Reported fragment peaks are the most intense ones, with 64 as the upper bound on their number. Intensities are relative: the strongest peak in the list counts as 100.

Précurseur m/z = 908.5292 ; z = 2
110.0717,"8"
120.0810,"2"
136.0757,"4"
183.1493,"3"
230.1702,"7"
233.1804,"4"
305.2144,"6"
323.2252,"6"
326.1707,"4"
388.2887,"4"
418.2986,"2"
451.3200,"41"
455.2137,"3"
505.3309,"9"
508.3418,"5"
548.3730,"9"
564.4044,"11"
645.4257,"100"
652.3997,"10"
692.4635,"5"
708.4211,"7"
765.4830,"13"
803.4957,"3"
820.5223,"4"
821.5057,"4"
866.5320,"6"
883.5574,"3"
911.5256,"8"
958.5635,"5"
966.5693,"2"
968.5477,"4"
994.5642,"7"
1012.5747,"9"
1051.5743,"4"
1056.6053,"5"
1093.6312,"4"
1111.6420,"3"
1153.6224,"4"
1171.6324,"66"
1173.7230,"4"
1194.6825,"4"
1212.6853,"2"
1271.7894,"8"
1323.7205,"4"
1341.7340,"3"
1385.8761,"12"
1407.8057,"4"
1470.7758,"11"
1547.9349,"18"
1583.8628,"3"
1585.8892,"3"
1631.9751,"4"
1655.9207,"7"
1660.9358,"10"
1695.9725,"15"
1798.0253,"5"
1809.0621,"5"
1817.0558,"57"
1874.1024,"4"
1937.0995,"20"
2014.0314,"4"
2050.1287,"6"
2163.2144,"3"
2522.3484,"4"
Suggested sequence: [+304.2071]-SIFLTW[+3.9949]DPPK[+304.2071] [90%]
Share of listed intensity explained: 44%
Backbone bonds with an ion: 8 of 9
Protein: Titin (TTN, A0A9F5I8Y1)
Protein positions: 12895-12904
Marked peaks: 120.0810 (immonium F), 305.2144 (tag ion), 451.3200 (y1), 505.3309 (b2), 548.3730 (y2), 645.4257 (y3), 652.3997 (b3), 765.4830 (b4), 866.5320 (b5), 1051.5743 (y6), 1056.6053 (b6), 1153.6224 (b7-H2O), 1171.6324 (b7)

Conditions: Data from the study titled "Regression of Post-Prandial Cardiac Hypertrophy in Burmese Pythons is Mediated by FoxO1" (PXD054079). The material is from Python bivittatus. Recorded for this sample: material: heart ventricle tissue; mixed: pooled feeding timepoints (TMT multiplex). Protease for the digest: trypsin. Source instrument: Q Exactive HF-X. Note that fragments of known charge are reported as if singly charged.